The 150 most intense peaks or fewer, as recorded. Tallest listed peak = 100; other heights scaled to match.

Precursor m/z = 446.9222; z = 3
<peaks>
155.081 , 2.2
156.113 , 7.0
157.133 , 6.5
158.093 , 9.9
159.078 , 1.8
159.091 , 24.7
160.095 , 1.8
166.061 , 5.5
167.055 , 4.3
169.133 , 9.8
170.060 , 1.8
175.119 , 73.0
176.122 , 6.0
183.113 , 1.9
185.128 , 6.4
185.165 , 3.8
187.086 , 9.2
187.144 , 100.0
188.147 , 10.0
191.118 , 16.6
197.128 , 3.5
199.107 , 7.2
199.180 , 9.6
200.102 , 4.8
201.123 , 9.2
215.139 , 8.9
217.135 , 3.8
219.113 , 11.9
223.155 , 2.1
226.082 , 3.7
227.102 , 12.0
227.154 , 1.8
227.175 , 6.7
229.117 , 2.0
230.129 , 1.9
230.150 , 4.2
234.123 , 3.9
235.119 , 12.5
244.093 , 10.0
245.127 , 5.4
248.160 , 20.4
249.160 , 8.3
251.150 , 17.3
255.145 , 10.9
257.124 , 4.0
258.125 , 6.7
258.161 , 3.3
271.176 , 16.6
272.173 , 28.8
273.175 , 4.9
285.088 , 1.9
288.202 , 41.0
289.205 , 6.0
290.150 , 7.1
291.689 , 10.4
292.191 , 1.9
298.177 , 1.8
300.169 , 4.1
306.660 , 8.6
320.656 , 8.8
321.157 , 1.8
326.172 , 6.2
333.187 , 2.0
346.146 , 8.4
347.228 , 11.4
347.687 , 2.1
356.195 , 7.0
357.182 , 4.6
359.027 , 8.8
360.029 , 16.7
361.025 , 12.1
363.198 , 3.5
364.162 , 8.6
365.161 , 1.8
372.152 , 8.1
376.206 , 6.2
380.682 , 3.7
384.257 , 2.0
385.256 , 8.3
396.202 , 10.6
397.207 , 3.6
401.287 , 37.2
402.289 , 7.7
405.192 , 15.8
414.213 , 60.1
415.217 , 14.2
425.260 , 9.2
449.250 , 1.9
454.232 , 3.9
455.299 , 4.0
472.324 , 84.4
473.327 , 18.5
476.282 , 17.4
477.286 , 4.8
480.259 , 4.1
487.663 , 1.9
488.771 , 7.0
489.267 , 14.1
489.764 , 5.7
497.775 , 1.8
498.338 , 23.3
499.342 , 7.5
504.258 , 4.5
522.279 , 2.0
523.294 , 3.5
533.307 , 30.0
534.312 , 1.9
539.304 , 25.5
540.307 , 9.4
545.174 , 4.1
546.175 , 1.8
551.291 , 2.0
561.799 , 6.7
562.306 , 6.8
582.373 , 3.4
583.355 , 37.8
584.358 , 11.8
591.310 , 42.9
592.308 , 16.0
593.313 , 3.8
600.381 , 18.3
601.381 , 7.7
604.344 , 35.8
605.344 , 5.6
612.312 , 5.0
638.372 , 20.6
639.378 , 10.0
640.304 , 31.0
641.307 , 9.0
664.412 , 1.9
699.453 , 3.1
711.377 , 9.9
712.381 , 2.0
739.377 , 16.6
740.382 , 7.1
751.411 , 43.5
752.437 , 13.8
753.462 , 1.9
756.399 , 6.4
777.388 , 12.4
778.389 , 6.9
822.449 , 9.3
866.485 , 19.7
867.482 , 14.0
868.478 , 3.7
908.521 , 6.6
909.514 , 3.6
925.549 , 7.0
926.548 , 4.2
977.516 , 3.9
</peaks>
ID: YLHPEVQALIR [near certain]
Modifications: none
Molecular formula: C62H99N17O16
Theoretical neutral mass: 1337.7456 Da
Share of listed intensity explained: 37%
Bond coverage: 7 of 10
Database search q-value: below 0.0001
Source protein: Amidohydrolase family protein (SPO2809, Q5LPN9)
Neutral mass: 1337.745 Da
Order not shown by the fragments: Y1-H3, P4-E5
Fragment matches: 158.093 is y1-NH3; 175.119 is y1; 176.122 is y1 isotope; 249.160 is a2; 271.176 is y2-NH3; 288.202 is y2; 289.205 is y2 isotope; 320.656 is b5²⁺; 321.157 is b5²⁺ isotope; 326.172 is PEV internal; 364.162 is HPE internal; 365.161 is HPE internal isotope; 384.257 is y3-NH3; 396.202 is b3-H2O; 397.207 is b3-H2O isotope; 401.287 is y3; 402.289 is y3 isotope; 414.213 is b3; 415.217 is b3 isotope; 454.232 is PEVQ internal; 455.299 is y4-NH3; 472.324 is y4; 473.327 is y4 isotope; 523.294 is y9-NH3²⁺; 583.355 is y5-NH3; 584.358 is y5-NH3 isotope; 600.381 is y5; 601.381 is y5 isotope; 612.312 is a5; 640.304 is b5; 641.307 is b5 isotope; 699.453 is y6; 711.377 is a6; 712.381 is a6 isotope; 739.377 is b6; 740.382 is b6 isotope; 908.521 is y8-NH3; 925.549 is y8; 926.548 is y8 isotope
Probably co-isolated: AAFAWVTK, 2+, precursor 447.25. Ions: 248.160 is y2; 290.150 is b3; 347.228 is y3; 533.307 is y4; 604.344 is y5; 751.411 is y6; 822.449 is y7

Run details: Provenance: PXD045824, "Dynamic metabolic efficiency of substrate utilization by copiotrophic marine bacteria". Species in the dataset: Alteromonas macleodii and Ruegeria pomeroyi DSS-3. Conditions of this sample: strain: DSS-3; material: cells; medium: acetate. The digestion used trypsin. What were the spectra measured on? Orbitrap Fusion.